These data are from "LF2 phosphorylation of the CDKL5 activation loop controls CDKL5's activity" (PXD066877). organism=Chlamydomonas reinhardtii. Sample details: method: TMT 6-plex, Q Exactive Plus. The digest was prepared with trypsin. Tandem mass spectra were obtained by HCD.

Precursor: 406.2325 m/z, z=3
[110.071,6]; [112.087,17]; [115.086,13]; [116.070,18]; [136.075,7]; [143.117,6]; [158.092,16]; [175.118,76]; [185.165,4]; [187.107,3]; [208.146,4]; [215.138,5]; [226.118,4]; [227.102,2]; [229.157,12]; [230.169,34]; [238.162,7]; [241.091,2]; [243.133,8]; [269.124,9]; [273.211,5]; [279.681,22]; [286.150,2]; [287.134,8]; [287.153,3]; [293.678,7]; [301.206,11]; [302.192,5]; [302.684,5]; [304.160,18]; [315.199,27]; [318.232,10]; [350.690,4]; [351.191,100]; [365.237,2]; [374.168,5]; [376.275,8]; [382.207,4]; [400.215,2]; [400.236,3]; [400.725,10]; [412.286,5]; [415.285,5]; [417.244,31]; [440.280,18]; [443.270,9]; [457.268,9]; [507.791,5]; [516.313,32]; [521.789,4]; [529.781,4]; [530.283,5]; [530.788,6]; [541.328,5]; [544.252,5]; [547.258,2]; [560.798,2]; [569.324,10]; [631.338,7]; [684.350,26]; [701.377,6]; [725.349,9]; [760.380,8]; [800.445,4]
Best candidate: [+229.1629]-AREDVLER
Confidence: near certain, 99%
PTMs: a TMT 6/10/11-plex tag on the N-terminus
Chemical formula: C48[13C]4H90N15[15N]O17
Explained intensity: 67%
Cleavages seen: 7 of 7
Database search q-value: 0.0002
Protein match: Uncharacterized protein (CHLRE_07g350350v5, A8IU61)
Order not fixed by the main ion series: none
Labelled peaks:
y1	175.12
y2	304.16
y3	417.24
y4	516.31
y5	631.34
y6	760.38
b1	301.21
b2(2+)	229.16
b3(2+)	293.68
b4	701.38
b4(2+)	351.19
b5	800.45
b5(2+)	400.73
b6(2+)	457.27
b7(2+)	521.79
y1-NH3	158.09
y2-H2O	286.15
y2-NH3	287.13
y3-NH3	400.22
b2-NH3	440.28
b3-NH3	569.32
b4-NH3	684.35
a1	273.21
internal LE-CO	215.14
internal LE	243.13
Imm-R-NH3	112.09
tag ion	230.17